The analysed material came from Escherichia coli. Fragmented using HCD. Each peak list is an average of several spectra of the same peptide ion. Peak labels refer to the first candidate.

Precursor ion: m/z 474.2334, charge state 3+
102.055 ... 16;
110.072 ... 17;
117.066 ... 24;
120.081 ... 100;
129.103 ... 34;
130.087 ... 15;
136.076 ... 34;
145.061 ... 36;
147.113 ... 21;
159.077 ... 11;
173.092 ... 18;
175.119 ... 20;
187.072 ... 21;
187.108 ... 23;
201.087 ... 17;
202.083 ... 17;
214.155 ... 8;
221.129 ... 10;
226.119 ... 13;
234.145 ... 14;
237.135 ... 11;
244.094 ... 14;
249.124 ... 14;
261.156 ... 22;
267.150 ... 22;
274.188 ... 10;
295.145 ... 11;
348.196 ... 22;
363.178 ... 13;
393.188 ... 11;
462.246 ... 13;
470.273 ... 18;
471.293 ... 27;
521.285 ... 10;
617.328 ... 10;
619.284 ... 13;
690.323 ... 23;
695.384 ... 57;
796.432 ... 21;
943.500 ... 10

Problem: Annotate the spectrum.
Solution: 102.055 = E immonium, 110.072 = H immonium, 117.066 = a2, 120.081 = F immonium, 129.103 = y1-18, 130.087 = y1-17, 145.061 = b2, 147.113 = y1, 159.077 = int(GE-28), 187.072 = int(GE), 187.108 = int(VS), 202.083 = b3, 221.129 = int(FT-28), 226.119 = int(PQ), 234.145 = y2, 237.135 = int(HV), 244.094 = int(GGE), 249.124 = int(FT), 267.150 = int(FF-28), 295.145 = int(FF), 348.196 = y6^2+, 363.178 = int(PQH), 462.246 = int(PQHV), 470.273 = y4, 695.384 = y6, 796.432 = y7, 943.500 = y8

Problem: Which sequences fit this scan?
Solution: SGGEFFTPQHVSK, probability 99%

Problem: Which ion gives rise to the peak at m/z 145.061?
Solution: That peak, m/z 145.061, is b2: the first 2 residues (SG), charge 1+.

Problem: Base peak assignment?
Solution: That peak, m/z 120.081, is F immonium: the immonium ion of phenylalanine.

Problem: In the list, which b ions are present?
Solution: b2 and b3.